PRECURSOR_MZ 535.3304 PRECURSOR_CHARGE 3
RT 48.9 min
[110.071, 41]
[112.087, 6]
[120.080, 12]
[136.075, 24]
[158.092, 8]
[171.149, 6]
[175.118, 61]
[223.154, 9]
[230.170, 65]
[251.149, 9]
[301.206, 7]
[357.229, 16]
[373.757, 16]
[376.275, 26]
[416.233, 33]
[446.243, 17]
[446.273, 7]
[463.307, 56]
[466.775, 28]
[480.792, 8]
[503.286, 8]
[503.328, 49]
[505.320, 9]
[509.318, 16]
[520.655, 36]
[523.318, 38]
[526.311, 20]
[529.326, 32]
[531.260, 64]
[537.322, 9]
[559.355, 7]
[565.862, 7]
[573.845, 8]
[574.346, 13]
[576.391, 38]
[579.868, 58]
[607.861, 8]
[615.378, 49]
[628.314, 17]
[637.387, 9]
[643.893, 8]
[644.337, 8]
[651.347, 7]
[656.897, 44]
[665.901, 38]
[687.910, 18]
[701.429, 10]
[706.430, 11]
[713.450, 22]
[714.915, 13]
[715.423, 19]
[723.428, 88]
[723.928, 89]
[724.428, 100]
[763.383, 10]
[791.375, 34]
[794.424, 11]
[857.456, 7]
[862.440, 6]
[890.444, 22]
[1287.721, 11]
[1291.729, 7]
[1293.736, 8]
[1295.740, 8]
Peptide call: (tmt)-TDK(tmt)ELIATVR [very high]
Modifications: a TMT 6/10/11-plex tag on the N-terminus and a TMT 6/10/11-plex tag on K3; Formula: C65[13C]8H128N16[15N]2O21; Theoretical neutral mass: 1602.9711 Da; Mass error: -1.0 ppm; Bond coverage: 8 of 9; Protein match: Flotillin (FLOT2, A0ABI8AMH0); Protein positions: 278-287; Organism: Felis catus; Residues whose order the peaks leave open: K3-E4
Matched peaks: 112.087 [imm. R-NH3] | 158.092 [y1-NH3] | 175.118 [y1] | 230.170 [tag ion] | 446.243 [b2] | 446.273 [y4] | 466.775 [b4²⁺] | 523.318 [b5²⁺] | 529.326 [p-H2O³⁺] | 559.355 [y5] | 615.378 [b7²⁺] | 637.387 [y9²⁺] | 656.897 [b8-H2O²⁺] | 665.901 [b8²⁺] | 706.430 [b9-H2O²⁺]

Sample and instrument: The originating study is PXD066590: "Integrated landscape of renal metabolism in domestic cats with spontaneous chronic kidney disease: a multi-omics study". Species: Felis catus. The sample: material: kidney cortex. Cleaved with trypsin. The instrument was Orbitrap Fusion Lumos.